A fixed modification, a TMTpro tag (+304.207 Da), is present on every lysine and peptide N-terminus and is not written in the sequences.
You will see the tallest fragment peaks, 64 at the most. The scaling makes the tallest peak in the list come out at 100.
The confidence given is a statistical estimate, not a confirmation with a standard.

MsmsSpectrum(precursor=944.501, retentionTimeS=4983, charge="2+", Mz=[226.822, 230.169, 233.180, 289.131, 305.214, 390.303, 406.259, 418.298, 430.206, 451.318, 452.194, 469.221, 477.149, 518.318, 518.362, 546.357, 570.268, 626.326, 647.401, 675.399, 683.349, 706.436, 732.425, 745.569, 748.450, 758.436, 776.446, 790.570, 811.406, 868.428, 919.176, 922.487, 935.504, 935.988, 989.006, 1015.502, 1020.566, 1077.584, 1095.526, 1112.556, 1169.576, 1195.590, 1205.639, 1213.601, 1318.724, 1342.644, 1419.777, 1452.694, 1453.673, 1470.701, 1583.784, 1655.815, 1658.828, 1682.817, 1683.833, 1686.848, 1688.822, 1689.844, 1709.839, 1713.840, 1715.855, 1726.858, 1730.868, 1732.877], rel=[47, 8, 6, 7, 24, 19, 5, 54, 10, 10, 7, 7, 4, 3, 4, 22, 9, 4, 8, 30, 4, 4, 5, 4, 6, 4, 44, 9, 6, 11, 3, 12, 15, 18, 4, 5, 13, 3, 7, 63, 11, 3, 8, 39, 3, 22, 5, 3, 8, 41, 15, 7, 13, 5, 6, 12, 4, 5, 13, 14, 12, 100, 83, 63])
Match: LQETPFGQLTYMR [very strong]
Cleavages seen: 10 of 12
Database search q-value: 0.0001
Source protein: Elongation factor G 2 (fusA2, Q6MP77)
Observed mass: 1886.987 Da
Ions assigned: y9 1112.556, b1 418.298, b4 776.446, y12 1470.701, y10 1213.601, b3 675.399, cleaved tag 305.214, y11 1342.644, b2 546.357, a1 390.303, precursor-NH3^2 935.988, b6 1020.566, y7 868.428, int(PFGQ) 430.206, y4 570.268, a3 647.401, y12-NH3 1453.673, b8 1205.639, y3 469.221, y9-NH3 1095.526, y2-NH3 289.131, y3-NH3 452.194, y6 811.406, a4 748.450, y8 1015.502, b10 1419.777, b4-H2O 758.436, y5 683.349, a2 518.362, b7 1077.584, y10-H2O 1195.590, y12-H2O 1452.694, b9 1318.724

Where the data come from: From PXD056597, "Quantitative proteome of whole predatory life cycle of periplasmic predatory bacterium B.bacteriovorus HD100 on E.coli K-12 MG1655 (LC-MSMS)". Source species: Bdellovibrio bacteriovorus HD100. Sample conditions: strain: HD100 and K-12 MG1655; material: cell pellet; genotype: wild type; medium: Ca/HEPES buffer. The protein sample was treated with trypsin for digestion. Recorded on Orbitrap Fusion Lumos.